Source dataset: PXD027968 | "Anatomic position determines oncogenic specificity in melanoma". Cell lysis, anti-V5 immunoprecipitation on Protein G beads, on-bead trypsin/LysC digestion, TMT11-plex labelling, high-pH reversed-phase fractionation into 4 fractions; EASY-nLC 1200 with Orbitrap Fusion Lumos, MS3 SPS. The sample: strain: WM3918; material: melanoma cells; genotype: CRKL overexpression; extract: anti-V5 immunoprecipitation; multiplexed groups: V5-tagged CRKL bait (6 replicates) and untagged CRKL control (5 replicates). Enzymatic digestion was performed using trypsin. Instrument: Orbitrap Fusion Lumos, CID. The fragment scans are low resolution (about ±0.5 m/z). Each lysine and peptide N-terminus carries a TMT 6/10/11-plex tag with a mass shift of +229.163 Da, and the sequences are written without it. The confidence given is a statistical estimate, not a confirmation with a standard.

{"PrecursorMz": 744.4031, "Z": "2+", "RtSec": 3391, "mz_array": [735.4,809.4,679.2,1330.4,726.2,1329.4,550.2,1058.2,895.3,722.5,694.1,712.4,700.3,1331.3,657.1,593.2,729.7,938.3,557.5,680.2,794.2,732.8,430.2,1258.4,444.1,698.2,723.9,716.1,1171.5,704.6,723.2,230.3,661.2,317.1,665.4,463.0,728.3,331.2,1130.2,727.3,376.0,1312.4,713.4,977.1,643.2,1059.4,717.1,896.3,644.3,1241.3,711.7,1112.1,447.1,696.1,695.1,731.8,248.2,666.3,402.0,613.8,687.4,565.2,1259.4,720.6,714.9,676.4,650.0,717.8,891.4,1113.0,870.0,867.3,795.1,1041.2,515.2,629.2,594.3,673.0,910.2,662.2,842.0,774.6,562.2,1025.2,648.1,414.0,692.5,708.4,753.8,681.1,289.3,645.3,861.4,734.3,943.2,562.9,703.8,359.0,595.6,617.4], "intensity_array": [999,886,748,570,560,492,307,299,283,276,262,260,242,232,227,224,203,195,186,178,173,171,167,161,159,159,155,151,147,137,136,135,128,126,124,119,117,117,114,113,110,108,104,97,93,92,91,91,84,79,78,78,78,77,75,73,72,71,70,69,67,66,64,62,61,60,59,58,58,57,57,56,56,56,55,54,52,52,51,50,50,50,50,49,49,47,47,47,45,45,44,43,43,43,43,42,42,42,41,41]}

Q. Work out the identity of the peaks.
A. 376.0 -> y1 +K | 463.0 -> y2 +S | 550.2 -> y3 +S | 679.2 -> y4 +E | 794.2 -> y5 +D | 895.3 -> y6 +T | 1058.2 -> y7 +Y | 1171.5 -> y8 +L | 317.1 -> b1 +S | 430.2 -> b2 +L | 593.2 -> b3 +Y | 694.1 -> b4 +T | 809.4 -> b5 +D | 938.3 -> b6 +E | 1025.2 -> b7 +S | 359.0 -> y1-NH3 | 661.2 -> y4-H2O | 331.2 -> y4-H2O 2+ | 402.0 -> a2 | 565.2 -> a3 | 735.4 -> precursor-H2O 2+ | 594.3 -> b3 13C | 680.2 -> y4 13C | 695.1 -> b4 13C | 795.1 -> y5 13C | 896.3 -> y6 13C | 1059.4 -> y7 13C

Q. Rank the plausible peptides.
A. SLYTDESSK
Posterior probability: 99%